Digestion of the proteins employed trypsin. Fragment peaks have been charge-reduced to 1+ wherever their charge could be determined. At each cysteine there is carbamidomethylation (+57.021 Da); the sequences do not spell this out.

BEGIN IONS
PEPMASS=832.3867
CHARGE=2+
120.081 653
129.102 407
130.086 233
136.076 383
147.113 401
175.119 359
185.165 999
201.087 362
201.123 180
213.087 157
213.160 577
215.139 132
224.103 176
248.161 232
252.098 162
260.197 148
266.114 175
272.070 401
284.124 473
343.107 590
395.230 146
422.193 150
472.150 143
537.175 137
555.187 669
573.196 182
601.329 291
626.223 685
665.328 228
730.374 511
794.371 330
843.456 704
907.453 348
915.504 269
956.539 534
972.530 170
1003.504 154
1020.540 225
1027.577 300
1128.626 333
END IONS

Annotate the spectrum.
175.119: y1 +R
665.328: y5
794.371: y6 +E
907.453: y7 +L
1020.540: y8 +L
272.070: b2 +[Gln->pyro-Glu]-QC
343.107: b3 +A
472.150: b4 +E
573.196: b5 +T
601.329: y5-CH4SO
730.374: y6-CH4SO
843.456: y7-CH4SO
956.539: y8-CH4SO
1003.504: y8-NH3
1027.577: y9-CH4SO
1128.626: y10-CH4SO
555.187: b5-H2O
626.223: b6-H2O

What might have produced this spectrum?
[Gln->pyro-Glu]-QCAETALLETELM[Oxidation]R
Est. probability: 0.99

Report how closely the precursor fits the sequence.
The calculated m/z comes out at 832.3869, for an error of -0.3 ppm.

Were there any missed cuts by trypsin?
Zero missed sites.